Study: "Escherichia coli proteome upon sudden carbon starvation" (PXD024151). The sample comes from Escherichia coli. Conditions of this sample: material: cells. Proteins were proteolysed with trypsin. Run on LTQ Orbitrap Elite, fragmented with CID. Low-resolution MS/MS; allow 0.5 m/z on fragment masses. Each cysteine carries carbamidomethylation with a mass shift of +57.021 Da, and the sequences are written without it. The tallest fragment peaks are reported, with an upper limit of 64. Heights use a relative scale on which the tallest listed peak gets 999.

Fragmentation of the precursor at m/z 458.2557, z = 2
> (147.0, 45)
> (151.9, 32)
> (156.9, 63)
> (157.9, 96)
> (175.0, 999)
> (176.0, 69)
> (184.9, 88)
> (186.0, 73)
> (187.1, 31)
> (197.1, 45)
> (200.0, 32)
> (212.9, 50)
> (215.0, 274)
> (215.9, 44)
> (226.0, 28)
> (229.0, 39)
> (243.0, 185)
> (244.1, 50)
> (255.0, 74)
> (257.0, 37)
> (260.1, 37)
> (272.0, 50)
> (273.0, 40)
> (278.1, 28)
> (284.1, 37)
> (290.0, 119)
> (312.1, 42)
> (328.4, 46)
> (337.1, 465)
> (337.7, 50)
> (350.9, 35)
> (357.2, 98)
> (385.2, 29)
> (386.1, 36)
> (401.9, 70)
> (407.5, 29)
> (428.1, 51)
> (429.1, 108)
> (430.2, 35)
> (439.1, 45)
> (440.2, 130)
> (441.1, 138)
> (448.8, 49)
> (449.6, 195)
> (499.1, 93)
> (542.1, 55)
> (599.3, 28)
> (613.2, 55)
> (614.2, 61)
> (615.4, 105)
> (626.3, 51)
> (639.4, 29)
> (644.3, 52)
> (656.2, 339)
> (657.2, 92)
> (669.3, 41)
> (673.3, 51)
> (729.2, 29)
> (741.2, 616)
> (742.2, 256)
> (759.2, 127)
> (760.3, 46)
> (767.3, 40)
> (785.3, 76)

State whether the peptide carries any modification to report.
None.

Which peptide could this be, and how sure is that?
1. LENLRDR (confidence 98%)

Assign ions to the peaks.
157.9 -> y1-NH3 | 175.0 -> y1 | 215.0 -> a2 | 243.0 -> b2 | 272.0 -> y2-H2O | 290.0 -> y2 | 337.1 -> y5(2+) | 357.2 -> b3 | 428.1 -> y3-H2O | 429.1 -> y3-NH3 | 430.2 -> y3-NH3 isotope | 626.3 -> b5 | 656.2 -> y5-NH3 | 657.2 -> y5-NH3 isotope | 673.3 -> y5 | 741.2 -> b6 | 742.2 -> b6 isotope | 785.3 -> y6-NH3

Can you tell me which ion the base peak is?
It is y1 at m/z 175.0: the last residue (R), charge 1+.

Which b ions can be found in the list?
b2, b3, b5 and b6.

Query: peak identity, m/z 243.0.
Peak m/z 243.0 -> b2: the first 2 residues (LE), charge 1+.

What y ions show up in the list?
y1, y2 and y5.